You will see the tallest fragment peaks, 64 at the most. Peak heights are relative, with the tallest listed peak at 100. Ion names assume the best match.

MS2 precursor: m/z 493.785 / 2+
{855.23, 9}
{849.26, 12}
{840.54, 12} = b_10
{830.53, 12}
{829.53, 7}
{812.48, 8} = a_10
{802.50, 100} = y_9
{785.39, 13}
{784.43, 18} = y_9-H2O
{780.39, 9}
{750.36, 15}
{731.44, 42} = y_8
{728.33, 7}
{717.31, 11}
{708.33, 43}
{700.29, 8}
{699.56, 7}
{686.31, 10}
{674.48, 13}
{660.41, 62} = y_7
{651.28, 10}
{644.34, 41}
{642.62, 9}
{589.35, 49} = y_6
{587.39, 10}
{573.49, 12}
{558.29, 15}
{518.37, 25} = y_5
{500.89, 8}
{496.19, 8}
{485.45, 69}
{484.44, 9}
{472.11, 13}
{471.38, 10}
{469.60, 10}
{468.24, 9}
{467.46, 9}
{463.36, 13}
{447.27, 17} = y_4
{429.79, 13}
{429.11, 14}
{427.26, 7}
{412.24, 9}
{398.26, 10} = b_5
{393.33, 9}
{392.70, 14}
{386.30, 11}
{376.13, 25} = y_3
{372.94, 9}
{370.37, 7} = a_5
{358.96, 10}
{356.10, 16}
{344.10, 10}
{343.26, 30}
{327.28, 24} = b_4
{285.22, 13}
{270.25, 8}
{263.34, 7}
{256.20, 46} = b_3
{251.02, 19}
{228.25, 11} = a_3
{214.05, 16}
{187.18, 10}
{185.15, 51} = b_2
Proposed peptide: ALAAAAAATQK
Match probability: 99%
Elemental formula: C42H75N13O14; Explained intensity: 44%; Protein: Host cell factor 1 (Hcfc1, Q61191); Observed mass: 985.555 Da; Peptide ends: one end was not made by the enzyme; Order taken from the database: A1-L2, T9-Q10

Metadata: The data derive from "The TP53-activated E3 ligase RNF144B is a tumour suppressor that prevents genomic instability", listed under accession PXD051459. Source organism: Mus musculus. The study asks which proteins the TP53 target E3 ubiquitin ligase RNF144B controls during suppression of transformation. Oncogene-expressing (E1A and HRas G12V) mouse embryonic fibroblasts carrying a control shRNA against Renilla luciferase or an shRNA against Rnf144b were compared by label-free steady-state proteomics in three biological replicates each. The sample was digested using trypsin. Spectra were recorded on Orbitrap Eclipse using HCD fragmentation. Fragment m/z values are accurate only to about 0.5.